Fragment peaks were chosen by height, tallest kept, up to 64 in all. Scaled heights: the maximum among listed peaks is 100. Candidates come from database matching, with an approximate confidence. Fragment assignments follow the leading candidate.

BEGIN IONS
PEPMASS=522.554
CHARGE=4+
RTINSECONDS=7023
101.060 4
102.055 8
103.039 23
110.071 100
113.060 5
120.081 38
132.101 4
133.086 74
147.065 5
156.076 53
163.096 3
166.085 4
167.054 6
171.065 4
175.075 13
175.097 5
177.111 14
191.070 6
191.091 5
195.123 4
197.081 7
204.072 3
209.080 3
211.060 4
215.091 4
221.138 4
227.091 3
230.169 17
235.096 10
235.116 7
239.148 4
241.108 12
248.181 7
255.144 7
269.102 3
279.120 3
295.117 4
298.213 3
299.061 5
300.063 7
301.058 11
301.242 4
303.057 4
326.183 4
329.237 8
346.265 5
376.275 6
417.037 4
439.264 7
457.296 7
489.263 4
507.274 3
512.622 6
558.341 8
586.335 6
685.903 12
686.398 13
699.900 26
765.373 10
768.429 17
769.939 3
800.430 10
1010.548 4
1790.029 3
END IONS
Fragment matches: 102.055 (immonium E) | 110.071 (immonium H) | 120.081 (immonium F) | 156.076 (y1) | 230.169 (cleaved tag) | 255.144 (y2) | 298.213 (internal-IIA) | 301.242 (a1) | 326.183 (y3) | 329.237 (b1) | 439.264 (y4) | 457.296 (b2) | 512.622 (b11^3) | 558.341 (b7^2) | 586.335 (b3) | 699.900 (b10^2) | 768.429 (b11^2)
Sequences that fit:
1) [+229.1629]-VQEFLLRPGEHIIAVH - 99%
Chemical formula: C94[13C]4H156N25[15N]O24
Monoisotopic mass: 2086.1890 Da
Bonds covered: 10 of 15
Protein's organism: Equus caballus

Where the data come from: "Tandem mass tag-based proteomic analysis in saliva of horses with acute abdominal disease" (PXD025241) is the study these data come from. Species of origin: Equus caballus. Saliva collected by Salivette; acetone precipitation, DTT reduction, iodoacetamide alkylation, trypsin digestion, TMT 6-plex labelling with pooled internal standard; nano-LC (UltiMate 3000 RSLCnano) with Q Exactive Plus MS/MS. The sample: material: saliva; mixed conditions: acute abdominal disease and healthy horses with pooled internal standard. The digestion used trypsin. The data come from Q Exactive Plus.